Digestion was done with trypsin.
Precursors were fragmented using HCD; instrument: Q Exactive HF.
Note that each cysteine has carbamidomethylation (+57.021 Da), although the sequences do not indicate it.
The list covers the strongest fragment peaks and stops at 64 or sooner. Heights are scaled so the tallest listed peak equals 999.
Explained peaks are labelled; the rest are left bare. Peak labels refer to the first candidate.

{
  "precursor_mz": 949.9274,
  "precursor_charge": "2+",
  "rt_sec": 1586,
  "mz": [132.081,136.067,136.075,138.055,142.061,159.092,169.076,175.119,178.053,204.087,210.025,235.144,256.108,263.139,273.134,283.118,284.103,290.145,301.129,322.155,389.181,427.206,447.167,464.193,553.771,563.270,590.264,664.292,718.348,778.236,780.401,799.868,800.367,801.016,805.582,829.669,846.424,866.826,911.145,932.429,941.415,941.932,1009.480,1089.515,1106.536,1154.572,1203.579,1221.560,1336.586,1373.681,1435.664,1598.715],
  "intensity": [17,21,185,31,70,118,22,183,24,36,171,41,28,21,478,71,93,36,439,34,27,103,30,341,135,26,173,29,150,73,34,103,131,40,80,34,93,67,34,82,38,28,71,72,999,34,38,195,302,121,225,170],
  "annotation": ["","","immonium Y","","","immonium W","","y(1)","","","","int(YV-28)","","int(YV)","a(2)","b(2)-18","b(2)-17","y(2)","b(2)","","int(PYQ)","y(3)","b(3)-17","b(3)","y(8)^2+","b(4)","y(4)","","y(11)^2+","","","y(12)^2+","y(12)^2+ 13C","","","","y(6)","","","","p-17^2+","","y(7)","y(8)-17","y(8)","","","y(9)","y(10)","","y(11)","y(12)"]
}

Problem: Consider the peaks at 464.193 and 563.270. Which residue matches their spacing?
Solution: Peak-to-peak difference 99.077; matches valine (V), residue mass 99.068.

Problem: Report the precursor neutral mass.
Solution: Subtract 1.00728 from the m/z and multiply the result by 2: 1897.840 Da.

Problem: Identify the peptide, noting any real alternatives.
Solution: NWYVDDPYQKYHDR
ID confidence: 99%

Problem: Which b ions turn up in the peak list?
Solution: b2, b3 and b4.

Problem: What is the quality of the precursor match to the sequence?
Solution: The m/z should be 949.9265 in theory, so the error is +1.0 ppm.

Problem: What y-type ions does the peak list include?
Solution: y1, y2, y3, y4, y6, y7, y8, y9, y10, y11 and y12.